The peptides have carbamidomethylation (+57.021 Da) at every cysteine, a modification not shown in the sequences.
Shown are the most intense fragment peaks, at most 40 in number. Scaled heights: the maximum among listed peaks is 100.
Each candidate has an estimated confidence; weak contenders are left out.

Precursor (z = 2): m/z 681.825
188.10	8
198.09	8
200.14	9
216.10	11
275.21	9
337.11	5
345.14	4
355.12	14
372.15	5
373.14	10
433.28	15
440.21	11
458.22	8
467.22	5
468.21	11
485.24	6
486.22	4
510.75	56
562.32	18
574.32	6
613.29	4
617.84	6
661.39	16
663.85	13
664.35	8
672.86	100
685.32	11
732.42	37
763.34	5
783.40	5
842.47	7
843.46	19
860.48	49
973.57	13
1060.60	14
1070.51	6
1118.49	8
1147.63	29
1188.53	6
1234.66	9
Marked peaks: y(6) 763.34, y(8)^2 510.75, b(10) 1188.53, y(9)-17 1118.49, b(8)-17^2 486.22, a(2) 200.14
Putative peptide: NLDTREQMAER
Match probability: 0.90
Other possibilities: none found
Matched intensity: 15% | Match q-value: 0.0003 | From protein: chitin synthase (CTHT_0030070, G0S3N9) | Position in protein: 849-859 | Taxon: Chaetomium thermophilum

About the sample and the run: Organism: Thermochaetoides thermophila. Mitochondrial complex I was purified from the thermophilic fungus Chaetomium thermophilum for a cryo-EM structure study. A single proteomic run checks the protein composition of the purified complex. The sample: material: purified mitochondrial complex I. The protease here was trypsin. MS instrument: Orbitrap Fusion Lumos | fragmentation: HCD.